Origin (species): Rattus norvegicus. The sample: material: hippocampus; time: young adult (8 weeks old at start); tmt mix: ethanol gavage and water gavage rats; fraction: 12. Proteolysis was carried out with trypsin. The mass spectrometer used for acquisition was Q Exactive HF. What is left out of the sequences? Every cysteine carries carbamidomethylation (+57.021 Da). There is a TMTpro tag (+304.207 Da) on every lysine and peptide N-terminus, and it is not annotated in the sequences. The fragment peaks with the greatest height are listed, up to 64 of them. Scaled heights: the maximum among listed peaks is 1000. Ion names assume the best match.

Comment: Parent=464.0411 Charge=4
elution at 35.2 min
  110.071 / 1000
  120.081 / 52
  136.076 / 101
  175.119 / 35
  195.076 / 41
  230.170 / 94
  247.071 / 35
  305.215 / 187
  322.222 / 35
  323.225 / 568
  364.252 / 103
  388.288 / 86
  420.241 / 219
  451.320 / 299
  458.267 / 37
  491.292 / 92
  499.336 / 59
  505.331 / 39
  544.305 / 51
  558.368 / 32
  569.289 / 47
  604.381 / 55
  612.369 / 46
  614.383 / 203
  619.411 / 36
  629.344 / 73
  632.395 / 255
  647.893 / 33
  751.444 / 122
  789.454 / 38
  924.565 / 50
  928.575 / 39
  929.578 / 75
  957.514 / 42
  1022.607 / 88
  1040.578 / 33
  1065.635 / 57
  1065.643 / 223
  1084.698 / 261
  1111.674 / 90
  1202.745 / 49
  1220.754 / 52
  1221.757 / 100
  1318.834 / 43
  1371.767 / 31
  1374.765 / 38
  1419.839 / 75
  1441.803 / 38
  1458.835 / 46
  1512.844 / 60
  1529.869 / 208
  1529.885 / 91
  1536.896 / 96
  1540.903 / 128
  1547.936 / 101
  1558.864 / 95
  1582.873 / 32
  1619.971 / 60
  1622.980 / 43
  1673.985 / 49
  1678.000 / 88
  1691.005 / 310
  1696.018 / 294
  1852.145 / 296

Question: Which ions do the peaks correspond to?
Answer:
mz,ion
110.071,Imm-H
305.215,cleaved tag
420.241,b1
451.320,y1
499.336,y3++
505.331,a2
614.383,b3-H2O
632.395,b3
751.444,b4-H2O
1084.698,y4
1221.757,y5

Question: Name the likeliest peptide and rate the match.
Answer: DLVHSNKK
Certainty: near certain

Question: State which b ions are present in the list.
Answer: b1 and b3.